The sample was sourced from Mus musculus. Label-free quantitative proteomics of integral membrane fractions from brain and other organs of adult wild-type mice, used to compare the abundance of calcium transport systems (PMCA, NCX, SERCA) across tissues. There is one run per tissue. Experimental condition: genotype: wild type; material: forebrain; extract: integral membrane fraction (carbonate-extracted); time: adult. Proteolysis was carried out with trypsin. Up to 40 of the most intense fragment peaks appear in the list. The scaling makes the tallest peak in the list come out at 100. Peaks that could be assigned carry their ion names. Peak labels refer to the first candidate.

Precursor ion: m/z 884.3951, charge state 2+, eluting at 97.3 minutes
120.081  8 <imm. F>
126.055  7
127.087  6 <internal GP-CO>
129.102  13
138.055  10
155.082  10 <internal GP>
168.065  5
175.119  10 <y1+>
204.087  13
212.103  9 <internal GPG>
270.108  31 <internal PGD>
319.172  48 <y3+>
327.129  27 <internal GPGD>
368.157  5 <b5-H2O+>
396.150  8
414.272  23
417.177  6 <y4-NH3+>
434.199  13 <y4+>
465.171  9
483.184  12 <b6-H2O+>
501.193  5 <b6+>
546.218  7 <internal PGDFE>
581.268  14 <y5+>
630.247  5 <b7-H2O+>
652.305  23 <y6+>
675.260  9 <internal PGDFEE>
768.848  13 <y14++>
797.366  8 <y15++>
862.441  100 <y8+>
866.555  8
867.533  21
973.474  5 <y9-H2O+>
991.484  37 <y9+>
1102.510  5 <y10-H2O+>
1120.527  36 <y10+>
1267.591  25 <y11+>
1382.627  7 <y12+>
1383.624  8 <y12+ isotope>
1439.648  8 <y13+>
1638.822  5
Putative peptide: SSGPGDFEEPIAFDGSR
Confidence: very strong, 99%
Close rivals: nothing close
Formula: C76H110N20O29
Theoretical neutral mass: 1766.7748 Da
Mass error: +0.5 ppm
Taxon: Mus musculus
Stretches of unproven order: P10-I11, G15-S16